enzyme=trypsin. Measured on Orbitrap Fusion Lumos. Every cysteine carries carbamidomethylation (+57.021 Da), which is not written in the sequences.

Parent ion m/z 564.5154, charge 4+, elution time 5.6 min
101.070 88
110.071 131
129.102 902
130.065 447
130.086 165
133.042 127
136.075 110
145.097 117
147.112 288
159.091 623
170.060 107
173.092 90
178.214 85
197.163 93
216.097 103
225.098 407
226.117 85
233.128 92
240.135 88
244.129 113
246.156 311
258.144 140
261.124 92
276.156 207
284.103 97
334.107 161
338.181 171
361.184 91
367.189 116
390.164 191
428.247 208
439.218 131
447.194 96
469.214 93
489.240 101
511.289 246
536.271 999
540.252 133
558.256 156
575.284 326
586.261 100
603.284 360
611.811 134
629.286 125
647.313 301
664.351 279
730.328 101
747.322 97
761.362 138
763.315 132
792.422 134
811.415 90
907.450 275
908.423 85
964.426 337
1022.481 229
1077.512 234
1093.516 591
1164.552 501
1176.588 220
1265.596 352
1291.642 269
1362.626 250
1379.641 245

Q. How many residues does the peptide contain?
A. It contains 20 residues.

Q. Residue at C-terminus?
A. Arginine [R].

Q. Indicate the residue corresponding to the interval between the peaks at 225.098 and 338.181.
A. Measured gap 113.083 versus residue mass 113.084: a match to leucine or isoleucine (L/I).

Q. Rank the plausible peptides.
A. {"SHIMGAETHIVSQTCNQDAR": 0.99}

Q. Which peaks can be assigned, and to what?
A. 246.156 (y2) | 361.184 (y3) | 489.240 (y4) | 603.284 (y5) | 763.315 (y6) | 225.098 (b2) | 338.181 (b3) | 964.426 (b9) | 1077.512 (b10) | 1176.588 (b11) | 586.261 (y5-17) | 101.070 (Q immonium) | 110.071 (H immonium) | 133.042 (C(cam) immonium)
Further peaks fit a co-eluting peptide: KLGEM[+15.9949]WNNTAADDKQPYEK [z=4] - 147.112 (y1) | 276.156 (y2) | 428.247 (b4) | 439.218 (y3) | 536.271 (y4) | 575.284 (b5) | 761.362 (b6) | 792.422 (y6) | 907.450 (y7) | 1022.481 (y8) | 1093.516 (y9) | 1164.552 (y10) | 1265.596 (y11) | 1379.641 (y12)